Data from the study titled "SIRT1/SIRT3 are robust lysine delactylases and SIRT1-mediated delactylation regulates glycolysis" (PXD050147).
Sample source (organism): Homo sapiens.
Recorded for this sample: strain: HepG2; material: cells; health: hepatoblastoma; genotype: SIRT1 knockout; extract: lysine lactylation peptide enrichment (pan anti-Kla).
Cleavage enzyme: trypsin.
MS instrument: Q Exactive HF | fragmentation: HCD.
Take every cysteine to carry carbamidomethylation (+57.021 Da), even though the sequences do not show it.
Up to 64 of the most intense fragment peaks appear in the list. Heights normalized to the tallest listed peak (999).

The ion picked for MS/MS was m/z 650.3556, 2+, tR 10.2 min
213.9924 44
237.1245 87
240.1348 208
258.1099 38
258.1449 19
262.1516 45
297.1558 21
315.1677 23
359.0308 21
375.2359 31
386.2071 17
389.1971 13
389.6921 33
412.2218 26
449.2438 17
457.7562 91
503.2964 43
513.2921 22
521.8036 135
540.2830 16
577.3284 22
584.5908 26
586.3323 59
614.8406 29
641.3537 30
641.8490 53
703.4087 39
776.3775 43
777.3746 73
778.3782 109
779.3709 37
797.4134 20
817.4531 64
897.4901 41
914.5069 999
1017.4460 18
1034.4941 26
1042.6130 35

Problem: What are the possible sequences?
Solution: AGEKPNK(lac)QISR 90%

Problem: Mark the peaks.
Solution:
m/z 240.1348: internal EK-H2O
m/z 258.1099: b3
m/z 258.1449: internal EK
m/z 262.1516: y2
m/z 315.1677: internal NK(lac)
m/z 375.2359: y3
m/z 386.2071: b4
m/z 412.2218: internal PNK(lac)
m/z 449.2438: y7-NH3++
m/z 457.7562: y7++
m/z 503.2964: y4
m/z 513.2921: y8-NH3++
m/z 521.8036: y8++
m/z 540.2830: internal PNK(lac)Q
m/z 577.3284: y9-H2O++
m/z 586.3323: y9++
m/z 614.8406: y10++
m/z 641.3537: parent-H2O++
m/z 641.8490: parent-NH3++
m/z 703.4087: y5
m/z 797.4134: b7
m/z 817.4531: y6
m/z 897.4901: y7-NH3
m/z 914.5069: y7
m/z 1042.6130: y8